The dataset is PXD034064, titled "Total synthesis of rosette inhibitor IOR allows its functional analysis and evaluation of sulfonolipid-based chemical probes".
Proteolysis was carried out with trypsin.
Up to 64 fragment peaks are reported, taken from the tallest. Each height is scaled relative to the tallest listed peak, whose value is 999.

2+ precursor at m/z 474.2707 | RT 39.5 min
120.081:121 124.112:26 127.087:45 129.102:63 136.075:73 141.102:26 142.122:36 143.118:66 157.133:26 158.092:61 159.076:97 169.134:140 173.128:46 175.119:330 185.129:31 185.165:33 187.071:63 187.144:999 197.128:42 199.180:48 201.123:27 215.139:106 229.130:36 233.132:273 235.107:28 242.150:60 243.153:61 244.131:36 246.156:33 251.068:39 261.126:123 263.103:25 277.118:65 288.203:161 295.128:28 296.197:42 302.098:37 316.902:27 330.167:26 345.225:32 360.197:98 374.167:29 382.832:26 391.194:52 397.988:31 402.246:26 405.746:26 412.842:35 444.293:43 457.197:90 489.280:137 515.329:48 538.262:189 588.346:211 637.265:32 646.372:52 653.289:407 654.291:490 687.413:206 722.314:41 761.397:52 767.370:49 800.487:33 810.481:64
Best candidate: M[+15.9949]LVVSGVAR (confidence 99%)
Mods: oxidation on M1 | Chemical formula: C40H74N12O12S | Theoretical neutral mass: 946.5270 Da | Share of listed intensity explained: 28% | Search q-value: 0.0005 | Protein's organism: Salpingoeca rosetta | Observed mass: 946.527 Da | Order taken from the database: M1-L2
Peaks accounted for:
- y1-NH3, 158.092
- y1, 175.119
- b2-CH4SO, 197.128
- y2-NH3, 229.130
- a2, 233.132
- internal-VSG, 244.131
- y2, 246.156
- b2, 261.126
- b3-CH4SO, 296.197
- y3, 345.225
- b3, 360.197
- y4, 402.246
- y5, 489.280
- y6, 588.346
- y7, 687.413